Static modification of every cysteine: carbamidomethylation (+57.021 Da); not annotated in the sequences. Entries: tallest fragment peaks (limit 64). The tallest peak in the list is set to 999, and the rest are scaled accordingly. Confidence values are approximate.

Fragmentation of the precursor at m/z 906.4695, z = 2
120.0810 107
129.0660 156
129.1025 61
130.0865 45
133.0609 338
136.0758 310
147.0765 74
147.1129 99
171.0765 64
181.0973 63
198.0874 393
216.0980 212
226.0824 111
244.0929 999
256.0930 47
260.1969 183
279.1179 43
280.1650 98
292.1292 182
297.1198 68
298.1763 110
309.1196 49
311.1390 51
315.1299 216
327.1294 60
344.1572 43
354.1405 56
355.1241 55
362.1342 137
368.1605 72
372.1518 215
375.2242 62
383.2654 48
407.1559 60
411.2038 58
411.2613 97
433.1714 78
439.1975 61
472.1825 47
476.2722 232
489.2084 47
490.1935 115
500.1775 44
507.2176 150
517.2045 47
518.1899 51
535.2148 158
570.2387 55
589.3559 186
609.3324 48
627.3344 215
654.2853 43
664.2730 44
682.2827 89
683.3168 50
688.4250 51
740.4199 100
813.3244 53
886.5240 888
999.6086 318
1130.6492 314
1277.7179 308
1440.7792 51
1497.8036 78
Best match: N[Deamidated]QAGYFMLPTVITDIK, 0.50 / NQ[Deamidated]AGYFMLPTVITDIK, 0.45
The peaks do not settle the modification site.
Protein: 2-aminomuconic semialdehyde dehydrogenase (ALDH8A1, Q9H2A2)
Taxon: Homo sapiens
Interpreted peaks under the best match:
b2	244.0929
y8	886.5240
y9	999.6086
y10	1130.6492
immonium Y	136.0758
y11	1277.7179
y4	476.2722
b3	315.1299
b4	372.1518
internal PTVITD	627.3344
a2	216.0980
y5	589.3559
y2	260.1969
internal AGY	292.1292
b5	535.2148
internal AG	129.0660
a5	507.2176
b2-H2O	226.0824
internal PTV	298.1763
immonium F	120.0810
y1	147.1129
internal PTV-H2O	280.1650
internal LPTV	411.2613
b6	682.2827
y13	1497.8036
internal GYF	368.1605
b3-H2O	297.1198
y3	375.2242
y1-H2O	129.1025
internal AGYF	439.1975
b4-H2O	354.1405
b4-NH3	355.1241
b7	813.3244
y12	1440.7792
b5-NH3	518.1899
internal YF	311.1390
y6	688.4250
b5-H2O	517.2045
y1-NH3	130.0865
b6-H2O	664.2730
a4	344.1572
a6	654.2853
internal FM	279.1179

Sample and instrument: In terms of species, the sample is from Homo sapiens. The sample: method: Q Exactive, LC-MS/MS. Enzyme used for proteolysis: trypsin. Fragmentation was done with HCD.